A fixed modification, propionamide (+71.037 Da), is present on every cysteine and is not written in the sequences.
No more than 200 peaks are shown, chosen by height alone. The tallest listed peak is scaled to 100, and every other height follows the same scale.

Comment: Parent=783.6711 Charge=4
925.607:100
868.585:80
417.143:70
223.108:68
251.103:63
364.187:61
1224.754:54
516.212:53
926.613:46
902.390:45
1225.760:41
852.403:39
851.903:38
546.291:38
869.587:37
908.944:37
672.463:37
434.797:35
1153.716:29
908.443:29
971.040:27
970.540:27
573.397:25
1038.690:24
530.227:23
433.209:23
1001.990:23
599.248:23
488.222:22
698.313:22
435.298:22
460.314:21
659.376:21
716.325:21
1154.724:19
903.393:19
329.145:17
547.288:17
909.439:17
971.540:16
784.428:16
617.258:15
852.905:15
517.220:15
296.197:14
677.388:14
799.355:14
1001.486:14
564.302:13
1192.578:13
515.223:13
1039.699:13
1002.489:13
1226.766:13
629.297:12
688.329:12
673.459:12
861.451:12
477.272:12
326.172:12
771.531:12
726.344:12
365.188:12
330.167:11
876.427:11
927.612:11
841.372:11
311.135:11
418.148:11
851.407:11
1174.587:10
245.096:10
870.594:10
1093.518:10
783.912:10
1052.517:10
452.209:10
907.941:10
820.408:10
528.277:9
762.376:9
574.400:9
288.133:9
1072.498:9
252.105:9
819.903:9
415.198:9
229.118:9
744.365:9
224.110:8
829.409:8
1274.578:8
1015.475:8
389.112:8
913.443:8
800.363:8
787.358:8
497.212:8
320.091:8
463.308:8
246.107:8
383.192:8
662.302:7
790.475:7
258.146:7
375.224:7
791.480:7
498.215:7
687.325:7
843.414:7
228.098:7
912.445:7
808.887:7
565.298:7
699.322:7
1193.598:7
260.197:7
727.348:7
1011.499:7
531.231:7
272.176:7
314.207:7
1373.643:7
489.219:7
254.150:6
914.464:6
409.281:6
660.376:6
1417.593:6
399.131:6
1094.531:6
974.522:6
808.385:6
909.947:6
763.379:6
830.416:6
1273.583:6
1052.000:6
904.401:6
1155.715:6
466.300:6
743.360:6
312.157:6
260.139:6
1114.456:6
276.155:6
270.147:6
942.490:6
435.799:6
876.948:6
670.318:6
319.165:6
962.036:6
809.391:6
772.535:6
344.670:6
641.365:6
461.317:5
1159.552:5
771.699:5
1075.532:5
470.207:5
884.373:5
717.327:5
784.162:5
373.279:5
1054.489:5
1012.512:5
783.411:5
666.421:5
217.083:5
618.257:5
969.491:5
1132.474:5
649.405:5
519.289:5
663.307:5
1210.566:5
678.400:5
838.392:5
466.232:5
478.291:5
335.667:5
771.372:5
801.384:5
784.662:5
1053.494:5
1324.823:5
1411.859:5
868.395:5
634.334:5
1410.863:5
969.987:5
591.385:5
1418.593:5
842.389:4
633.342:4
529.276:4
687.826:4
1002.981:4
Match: SYLLSLPM(+15.99)GDVPIDGM(+15.99)SVADLGPVVLSLLK, probability 99%
Modified residues: oxidation on M8 and oxidation on M16; Molecular formula: C141H235N31O44S2; Mass error: +0.2 ppm; Bond coverage: 19 of 29; Organism: Bos taurus; Measured neutral mass: 3130.655 Da
Labelled peaks: 223.108 is a2, 224.110 is a2 13C, 229.118 is int. ID, 245.096 is int. PM(+15.99), 251.103 is b2, 252.105 is b2 13C, 254.150 is int. GPV, 258.146 is int. SVA, 260.197 is y2, 296.197 is int. PVV, 312.157 is int. DVP, 314.207 is int. LLS, 320.091 is int. M(+15.99)GD, 326.172 is int. PID, 364.187 is b3, 365.188 is b3 13C, 373.279 is y3, 383.192 is int. PIDG, 409.281 is int. PVVL, 415.198 is int. LPM(+15.99)G, 417.143 is int. PM(+15.99)GD, 418.148 is int. PM(+15.99)GD 13C, 434.797 is y8^2, 435.298 is y8^2 13C, 435.799 is y8^2 13C2, 460.314 is y4, 461.317 is y4 13C, 463.308 is y9^2, 477.272 is b4, 516.212 is int. PM(+15.99)GDV, 517.220 is int. PM(+15.99)GDV 13C, 530.227 is int. PIDGM(+15.99), 531.231 is int. PIDGM(+15.99) 13C, 546.291 is b5-H2O, 564.302 is b5, 573.397 is y5, 574.400 is y5 13C, 617.258 is int. PIDGM(+15.99)S, 618.257 is int. PIDGM(+15.99)S 13C, 659.376 is b6-H2O, 660.376 is b6-H2O 13C, 672.463 is y6, 677.388 is b6, 771.531 is y7, 772.535 is y7 13C, 868.585 is y8, 869.587 is y8 13C, 870.594 is y8 13C2, 925.607 is y9, 926.613 is y9 13C, 927.612 is y9 13C2, 962.036 is y19-NH3^2, 970.540 is y19^2, 971.040 is y19^2 13C, 971.540 is y19^2 13C2, 1038.690 is y10, 1039.699 is y10 13C, 1093.518 is b10, 1094.531 is b10 13C, 1153.716 is y11, 1154.724 is y11 13C, 1174.587 is b11-H2O, 1224.754 is y12, 1225.760 is y12 13C, 1226.766 is y12 13C2, 1410.863 is y14, 1411.859 is y14 13C
Likely also present: SGTTWISEIVDM(+15.99)VLHDGDVEK/3 at m/z 783.04, with 246.107 is b3, 276.155 is y2, 375.224 is y3, 662.302 is y6, 799.355 is y7, 912.445 is y8

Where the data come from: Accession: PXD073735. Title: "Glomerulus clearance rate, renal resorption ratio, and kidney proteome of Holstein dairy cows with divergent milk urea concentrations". Source organism: Bos taurus. Experimental condition: strain: German Holstein; material: kidney cortex and medulla; medium: total mixed ration, 15% crude protein. Proteins were subjected to digestion with trypsin. The measurements were made on Q Exactive HF.